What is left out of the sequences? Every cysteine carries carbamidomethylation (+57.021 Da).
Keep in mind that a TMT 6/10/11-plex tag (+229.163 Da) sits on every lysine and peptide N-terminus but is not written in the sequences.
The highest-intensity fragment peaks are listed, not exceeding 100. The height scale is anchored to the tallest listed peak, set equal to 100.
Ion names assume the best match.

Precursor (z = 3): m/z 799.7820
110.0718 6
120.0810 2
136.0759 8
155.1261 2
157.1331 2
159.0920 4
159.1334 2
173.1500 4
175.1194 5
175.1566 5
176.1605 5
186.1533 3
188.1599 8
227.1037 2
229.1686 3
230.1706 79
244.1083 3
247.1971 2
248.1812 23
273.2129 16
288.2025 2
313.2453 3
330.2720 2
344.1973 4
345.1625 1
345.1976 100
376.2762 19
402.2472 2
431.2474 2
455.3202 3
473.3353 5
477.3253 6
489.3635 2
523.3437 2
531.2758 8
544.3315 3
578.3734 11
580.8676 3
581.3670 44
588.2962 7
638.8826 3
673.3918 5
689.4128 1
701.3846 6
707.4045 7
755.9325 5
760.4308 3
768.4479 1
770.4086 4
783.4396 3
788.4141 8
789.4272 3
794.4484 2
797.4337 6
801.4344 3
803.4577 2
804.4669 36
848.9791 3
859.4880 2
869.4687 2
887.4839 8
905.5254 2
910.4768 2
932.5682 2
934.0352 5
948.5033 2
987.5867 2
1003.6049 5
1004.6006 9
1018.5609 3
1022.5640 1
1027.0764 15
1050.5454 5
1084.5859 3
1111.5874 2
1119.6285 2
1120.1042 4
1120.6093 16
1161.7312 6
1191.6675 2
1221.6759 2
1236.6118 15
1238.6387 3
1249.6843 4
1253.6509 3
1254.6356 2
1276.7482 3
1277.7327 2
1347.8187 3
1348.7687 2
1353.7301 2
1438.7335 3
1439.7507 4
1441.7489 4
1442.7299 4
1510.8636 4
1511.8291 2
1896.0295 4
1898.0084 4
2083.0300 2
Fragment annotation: y1 = 376.28; y2 = 477.33; y3 = 578.37; y4 = 707.40; y5 = 804.47; y6 = 1161.73; y6++ = 581.37; y7 = 1276.75; y7++ = 638.88; y9 = 1510.86; y9++ = 755.93; y11++ = 848.98; y12++ = 905.53; y13++ = 934.04; y14++ = 1027.08; b1 = 345.20; b2 = 531.28; b3 = 588.30; b4 = 701.38; b5 = 788.41; b6 = 887.48; b7 = 1050.55; b9 = 1236.61; b10++ = 797.43; b12++ = 910.48; y4-H2O = 689.41; y14-NH3++ = 1018.56; b5-H2O = 770.41; b6-H2O = 869.47; a4 = 673.39; a6 = 859.49; internal PE = 227.10; internal WG = 244.11; internal KP = 455.32; internal ADK = 544.33; imm(Y) = 136.08; imm(W) = 159.09; whole tag = 230.17
Best hit: N[Deamidated]WGLSVYADKPETTK
Match probability: 99%
Competing matches: -
Modified residues: deamidation on N1
Calculated monoisotopic mass: 2396.3196 Da
Mass error: +1.9 ppm
Share of listed intensity explained: 66%
Backbone bonds with an ion: 14 of 14
Taxon: Homo sapiens
Neutral mass: 2396.324 Da

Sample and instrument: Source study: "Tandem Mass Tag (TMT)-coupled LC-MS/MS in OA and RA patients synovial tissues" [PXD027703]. Taxon: Homo sapiens. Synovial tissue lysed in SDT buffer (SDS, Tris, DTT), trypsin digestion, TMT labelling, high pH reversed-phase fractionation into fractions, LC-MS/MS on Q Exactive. Sample conditions: run type: fraction series; material: synovial tissue; mixed groups: rheumatoid arthritis pools and osteoarthritis pools; extract: high pH reversed-phase peptide fraction. Proteins were digested with trypsin. Recorded with HCD fragmentation (instrument: Q Exactive).